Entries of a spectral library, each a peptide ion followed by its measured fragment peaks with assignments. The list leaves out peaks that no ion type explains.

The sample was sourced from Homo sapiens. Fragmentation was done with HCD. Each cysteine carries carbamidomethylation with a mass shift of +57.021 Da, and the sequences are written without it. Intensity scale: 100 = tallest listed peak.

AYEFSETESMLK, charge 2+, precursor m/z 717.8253
207.113: 100 = a2 / 136.076: 58 = Y immonium / 235.107: 58 = b2 / 924.433: 39 = y8 / 1071.503: 37 = y9 / 1200.546: 29 = y10 / 364.149: 16 = b3 / 708.360: 16 = y6
147.113: 14 = y1 / 478.270: 13 = y4 / 837.401: 13 = y7 / 120.081: 12 = F immonium / 129.102: 11 = y1-H2O / 293.113: 10 = internal-YE / 102.055: 9 = E immonium / 260.196: 8 = y2
1182.541: 6 = y10-H2O / 607.313: 6 = y5 / 265.118: 5 = internal-YE-CO / 130.087: 5 = y1-NH3 / 217.081: 5 = internal-SE
Confidence: 99%